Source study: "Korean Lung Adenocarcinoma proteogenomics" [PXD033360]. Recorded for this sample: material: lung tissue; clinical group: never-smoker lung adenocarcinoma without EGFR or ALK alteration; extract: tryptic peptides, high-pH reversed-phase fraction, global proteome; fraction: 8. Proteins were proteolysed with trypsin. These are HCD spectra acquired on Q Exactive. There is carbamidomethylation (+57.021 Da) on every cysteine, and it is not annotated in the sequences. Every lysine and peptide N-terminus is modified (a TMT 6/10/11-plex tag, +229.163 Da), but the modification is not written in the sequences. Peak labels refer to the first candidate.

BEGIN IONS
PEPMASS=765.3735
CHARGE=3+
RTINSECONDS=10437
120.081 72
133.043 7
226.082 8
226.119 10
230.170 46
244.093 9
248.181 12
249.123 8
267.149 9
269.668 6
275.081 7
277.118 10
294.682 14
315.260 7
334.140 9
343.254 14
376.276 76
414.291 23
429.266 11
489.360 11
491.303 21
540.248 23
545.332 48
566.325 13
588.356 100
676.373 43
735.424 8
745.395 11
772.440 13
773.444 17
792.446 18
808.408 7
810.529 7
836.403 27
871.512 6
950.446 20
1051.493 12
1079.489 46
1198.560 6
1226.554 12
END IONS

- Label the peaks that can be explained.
  imm F: 120.081
imm C(cam): 133.043
internal-NE-H2O: 226.082
intact tag: 230.170
internal-NE: 244.093
internal-EF-CO: 249.123
internal-CN: 275.081
internal-EF: 277.118
y3 2+: 294.682
a1: 315.260
internal-FEG: 334.140
b1: 343.254
y1: 376.276
b2: 414.291
y2: 491.303
b3: 545.332
y3: 588.356
b4: 676.373
y4: 735.424
y5: 792.446
a5: 808.408
b5: 836.403
b6: 950.446
a7: 1051.493
b7: 1079.489
a8: 1198.560
b8: 1226.554

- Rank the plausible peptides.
  IAMMCNEFFEGFPDK (confident, 99%)

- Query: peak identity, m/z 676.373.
  mz=676.373; ion=b4; description=the first 4 residues (IAMM), charge 1+